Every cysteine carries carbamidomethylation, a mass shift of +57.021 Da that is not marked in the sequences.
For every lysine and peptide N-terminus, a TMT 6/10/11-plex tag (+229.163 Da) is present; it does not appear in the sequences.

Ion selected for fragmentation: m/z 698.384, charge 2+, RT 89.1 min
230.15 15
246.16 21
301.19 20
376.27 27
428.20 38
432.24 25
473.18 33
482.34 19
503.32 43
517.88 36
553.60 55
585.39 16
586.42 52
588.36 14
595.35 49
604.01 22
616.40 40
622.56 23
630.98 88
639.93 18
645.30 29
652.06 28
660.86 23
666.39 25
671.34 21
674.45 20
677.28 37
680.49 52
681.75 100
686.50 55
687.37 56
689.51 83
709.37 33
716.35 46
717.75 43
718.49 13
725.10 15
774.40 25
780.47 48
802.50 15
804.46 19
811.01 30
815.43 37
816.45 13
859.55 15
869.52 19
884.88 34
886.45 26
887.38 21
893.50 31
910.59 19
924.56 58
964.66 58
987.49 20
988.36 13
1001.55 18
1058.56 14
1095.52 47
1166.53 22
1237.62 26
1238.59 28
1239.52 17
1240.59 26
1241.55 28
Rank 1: AMAIASLNGYR [0.99]
Calculated mass: 1394.7543 Da
Explained intensity: 29%
Neutral mass: 1394.753 Da
Ion assignments: b1+ at 301.19; b2+ at 432.24; b3+ at 503.32; a4+ at 588.36; b4+ at 616.40; b5+ at 687.37; precursor-H2O++ at 689.51; y6+ at 709.37; b6+ at 774.40; y7+ at 780.47; a7+ at 859.55; b7-H2O+ at 869.52; y8+ at 893.50; y9+ at 964.66; b8+ at 1001.55; b9+ at 1058.56; y10+ at 1095.52

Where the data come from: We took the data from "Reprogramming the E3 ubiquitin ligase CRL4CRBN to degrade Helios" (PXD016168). The sample analysed here came from Homo sapiens. Sample conditions: run type: fraction series; strain: Jurkat; material: cells; health: T-cell acute lymphoblastic leukemia cell line; time: 4 hours; tmt channels: vehicle (DMSO) x3, ALV1 1 µM, ALV2 1 µM; fraction: 2. Enzyme: trypsin. Fragmentation: CID; instrument: Orbitrap Fusion Lumos. MS2 resolution: low (0.5 m/z tolerance).